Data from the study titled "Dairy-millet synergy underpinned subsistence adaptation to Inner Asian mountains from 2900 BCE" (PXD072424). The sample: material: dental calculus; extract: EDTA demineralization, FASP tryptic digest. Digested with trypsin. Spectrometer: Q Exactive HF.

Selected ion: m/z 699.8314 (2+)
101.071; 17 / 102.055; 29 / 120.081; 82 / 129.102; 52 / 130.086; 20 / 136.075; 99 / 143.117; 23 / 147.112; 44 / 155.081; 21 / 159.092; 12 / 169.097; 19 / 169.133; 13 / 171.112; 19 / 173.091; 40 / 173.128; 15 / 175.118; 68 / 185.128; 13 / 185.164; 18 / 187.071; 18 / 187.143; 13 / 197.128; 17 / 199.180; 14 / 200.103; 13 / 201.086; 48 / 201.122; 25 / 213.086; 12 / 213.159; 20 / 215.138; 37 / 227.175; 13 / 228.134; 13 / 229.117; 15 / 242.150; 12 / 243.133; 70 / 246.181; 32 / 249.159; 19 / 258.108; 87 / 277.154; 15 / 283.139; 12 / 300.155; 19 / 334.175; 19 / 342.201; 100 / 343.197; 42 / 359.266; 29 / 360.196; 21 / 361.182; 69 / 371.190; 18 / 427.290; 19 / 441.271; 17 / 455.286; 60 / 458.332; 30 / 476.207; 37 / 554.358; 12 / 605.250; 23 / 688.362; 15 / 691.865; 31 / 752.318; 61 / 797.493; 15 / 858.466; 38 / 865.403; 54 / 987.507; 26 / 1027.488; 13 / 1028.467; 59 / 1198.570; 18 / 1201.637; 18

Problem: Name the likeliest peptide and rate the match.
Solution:
  AEGLYLFEN[Deamidated]GQ[Deamidated]R 99%

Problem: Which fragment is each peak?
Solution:
102.06  imm(E)
120.08  imm(F)
136.08  imm(Y)
173.09  a2
175.12  y1
201.09  b2
258.11  b3
300.16  internal-EGL
334.18  internal-GLY
343.20  a4
361.18  y3
371.19  b4
476.21  y4
605.25  y5
752.32  y6
865.40  y7
1028.47  y8
1198.57  y10

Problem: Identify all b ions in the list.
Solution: b2, b3 and b4.

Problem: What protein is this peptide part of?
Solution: C-type lectin domain family 11 member A (CLEC11A, Q9Y240), residues 247 to 258.